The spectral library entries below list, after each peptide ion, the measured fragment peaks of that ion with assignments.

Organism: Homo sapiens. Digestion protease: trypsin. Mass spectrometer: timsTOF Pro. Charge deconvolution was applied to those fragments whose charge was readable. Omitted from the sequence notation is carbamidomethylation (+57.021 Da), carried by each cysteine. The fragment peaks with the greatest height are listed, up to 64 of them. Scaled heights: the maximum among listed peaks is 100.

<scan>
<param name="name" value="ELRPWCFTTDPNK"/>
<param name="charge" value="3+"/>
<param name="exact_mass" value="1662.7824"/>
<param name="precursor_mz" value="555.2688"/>
<mz>332.686 333.183 340.195 358.208 363.179 370.655 377.182 381.222 390.181 394.193 409.140 430.199 432.191 434.216 473.230 474.938 477.879 478.280 490.268 495.306 496.192 505.257 535.298 536.762 543.262 574.283 576.291 578.365 581.767 589.203 589.327 595.261 605.324 636.363 654.372 664.359 675.331 681.388 682.369 691.318 695.331 699.402 733.378 739.435 749.336 752.401 753.401 766.446 767.812 790.381 797.387 822.399 824.388 825.390 842.393 842.405 850.419 877.401 987.427 990.467 1046.428 1232.554 1422.663 1534.737</mz>
<rel>5 7 5 60 6 6 6 21 7 5 7 7 5 16 11 7 6 6 6 10 9 25 7 8 11 37 26 7 7 9 10 20 6 20 13 54 96 7 16 54 11 10 9 7 12 5 5 6 6 18 7 100 15 15 31 9 7 21 5 6 5 6 26 12</rel>
<assignment>"b5-H2O 2+" "" "y3-H2O" "y3" "" "" "" "b3-H2O" "" "" "" "" "" "" "y4" "" "" "b4-H2O" "" "" "" "" "" "b8-H2O 2+" "" "y5" "" "" "" "" "" "" "" "" "a5" "b5-H2O" "y6" "" "b5" "" "" "" "" "" "" "" "" "" "" "" "" "y7" "b6-H2O" "b6-H2O isotope" "b6" "" "" "" "" "" "" "" "" "y12"</assignment>
</scan>
Reliability: 0.99

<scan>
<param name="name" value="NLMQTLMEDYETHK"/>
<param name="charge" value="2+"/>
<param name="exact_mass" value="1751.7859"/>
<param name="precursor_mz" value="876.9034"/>
<mz>228.132 284.171 311.174 325.189 331.175 343.142 343.197 359.174 361.156 376.202 385.217 401.185 425.184 436.228 456.231 457.246 458.215 470.204 474.239 487.234 529.273 554.303 556.297 570.274 571.261 586.256 588.285 607.295 618.254 646.849 656.361 666.335 677.325 699.341 746.379 764.847 774.343 792.354 817.349 830.444 859.875 860.878 866.961 869.454 901.468 921.401 944.441 967.525 1034.434 1052.439 1165.517 1167.538 1266.569 1268.592 1376.621 1377.605 1394.629 1395.630 1507.665 1525.672 1603.729 1650.742 1753.801 1756.989</mz>
<rel>26 7 8 8 13 7 7 26 25 13 16 8 6 6 6 8 6 16 15 19 5 8 9 7 19 9 43 11 9 5 6 9 25 7 8 6 7 39 6 12 6 17 5 7 12 40 6 6 6 100 21 11 57 9 22 8 14 21 7 49 5 8 40 8</rel>
<assignment>"b2" "y2" "" "internal-QTL-H2O" "a3" "internal-MQT-H2O" "internal-QTL" "b3" "internal-MQT" "" "y3" "" "" "" "" "" "" "b4-NH3" "internal-LMQT" "b4" "" "" "" "b5-H2O" "b5-NH3" "" "b5" "" "" "" "" "" "y5" "" "" "" "y6-H2O" "y6" "" "" "" "" "" "" "" "y7" "" "" "y8-H2O" "y8" "y9" "" "y10" "" "y11-H2O" "y11-NH3" "y11" "y11 isotope" "y12-H2O" "y12" "" "" "" ""</assignment>
</scan>
Reliability: 0.99